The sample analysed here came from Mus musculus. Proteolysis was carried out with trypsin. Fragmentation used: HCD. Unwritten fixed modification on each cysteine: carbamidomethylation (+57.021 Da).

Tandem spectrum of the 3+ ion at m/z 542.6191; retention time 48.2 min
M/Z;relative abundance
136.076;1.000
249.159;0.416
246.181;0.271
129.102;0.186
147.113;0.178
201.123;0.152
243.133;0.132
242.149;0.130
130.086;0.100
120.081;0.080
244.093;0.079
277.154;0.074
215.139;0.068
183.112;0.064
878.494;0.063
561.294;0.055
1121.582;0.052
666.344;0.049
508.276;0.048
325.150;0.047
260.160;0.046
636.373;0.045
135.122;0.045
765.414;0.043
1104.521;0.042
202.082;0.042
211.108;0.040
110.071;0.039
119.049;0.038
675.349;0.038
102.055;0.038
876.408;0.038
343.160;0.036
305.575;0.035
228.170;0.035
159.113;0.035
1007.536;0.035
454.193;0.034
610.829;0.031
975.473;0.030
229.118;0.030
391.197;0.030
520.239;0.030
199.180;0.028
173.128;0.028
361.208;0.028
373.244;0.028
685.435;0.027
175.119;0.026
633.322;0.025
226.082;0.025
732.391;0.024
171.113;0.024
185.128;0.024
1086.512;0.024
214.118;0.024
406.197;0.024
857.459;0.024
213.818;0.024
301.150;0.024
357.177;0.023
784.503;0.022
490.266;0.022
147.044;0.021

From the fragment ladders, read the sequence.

The precursor is at m/z 542.6191, its charge is 3+, and its neutral mass is 1624.835 Da.

y series (read from the C-terminus; start 19.018, water plus a proton):
y1 147.113: +128.095 = K
y2 246.181: +99.068 = V
y3 361.208: +115.027 = D
y4 508.276: +147.068 = F
y5 636.373: +128.097 = K
y6 765.414: +129.041 = E
y7 878.494: +113.080 = L/I
y8 1007.536: +129.042 = E
y9 1121.582: +114.046 = N
MH+ - last y ion: 504.26 = an unassigned stretch

Reading from the N-terminal end, the b series starts at a proton (1.007):
b2 277.154: +276.147 = a gap that may be L/I + Y (this step gives no order)
b3 406.197: +129.043 = E

Between the cleavages of b 406.197 and y 1121.582, by the precursor mass: 99.07 = V

So far the sequence reads (276.147 Da)EVNELEKFDVK, with masses in place of the unread parts. Each L may be isoleucine.

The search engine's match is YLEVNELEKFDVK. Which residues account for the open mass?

The gap of 276.147 is YL, calculated 276.147.
The peptide's calculated mass is 1624.835 Da.

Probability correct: 0.99
Annotated peaks: immonium E (102.055), immonium F (120.081), y1-H2O (129.102), y1-NH3 (130.086), immonium Y (136.076), y1 (147.113), int(EV-CO) (201.123), int(EV-H2O) (211.108), int(VN) (214.118), int(LE-CO) (215.139), int(NE-H2O) (226.082), y2-H2O (228.170), int(EV) (229.118), int(LE) (243.133), int(NE) (244.093), y2 (246.181), a2 (249.159), b2 (277.154), int(EVN-H2O) (325.150), int(EVN) (343.160), int(NEL) (357.177), y3 (361.208), int(KFD) (391.197), b3 (406.197), y4-H2O (490.266), y4 (508.276), int(EKFD) (520.239), y9++ (561.294), y10++ (610.829), b10++ (633.322), y5 (636.373), y11-H2O++ (666.344), y11++ (675.349), y6 (765.414), y7 (878.494), y8 (1007.536), y9 (1121.582)